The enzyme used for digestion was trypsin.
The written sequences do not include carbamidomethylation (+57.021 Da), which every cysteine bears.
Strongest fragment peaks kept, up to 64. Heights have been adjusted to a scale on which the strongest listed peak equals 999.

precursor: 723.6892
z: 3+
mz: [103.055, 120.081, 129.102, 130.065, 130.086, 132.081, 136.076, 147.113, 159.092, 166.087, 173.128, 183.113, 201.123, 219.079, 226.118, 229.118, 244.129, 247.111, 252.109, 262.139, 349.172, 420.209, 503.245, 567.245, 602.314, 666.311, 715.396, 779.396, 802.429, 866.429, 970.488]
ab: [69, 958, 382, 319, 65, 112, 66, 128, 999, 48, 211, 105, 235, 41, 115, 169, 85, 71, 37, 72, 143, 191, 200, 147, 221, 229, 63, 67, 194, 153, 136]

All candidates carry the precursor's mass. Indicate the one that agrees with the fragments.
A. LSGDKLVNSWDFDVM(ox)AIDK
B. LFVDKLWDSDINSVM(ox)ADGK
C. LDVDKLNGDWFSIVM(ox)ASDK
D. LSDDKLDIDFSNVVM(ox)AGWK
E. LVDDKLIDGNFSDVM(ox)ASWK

(C)

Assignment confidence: 99%
Peak labels:
m/z 147.113: y1
m/z 262.139: y2
m/z 349.172: y3
m/z 420.209: y4
m/z 567.245: y5
m/z 666.311: y6
m/z 779.396: y7
m/z 866.429: y8
m/z 229.118: b2
m/z 970.488: b9
m/z 129.102: y1-H2O
m/z 130.086: y1-NH3
m/z 244.129: y2-H2O
m/z 166.087: y3-H2O^2+
m/z 503.245: y5-CH4SO
m/z 602.314: y6-CH4SO
m/z 715.396: y7-CH4SO
m/z 802.429: y8-CH4SO
m/z 201.123: a2
m/z 219.079: int. M(ox)A
m/z 247.111: int. VM(ox)
m/z 120.081: imm(F)
m/z 159.092: imm(W)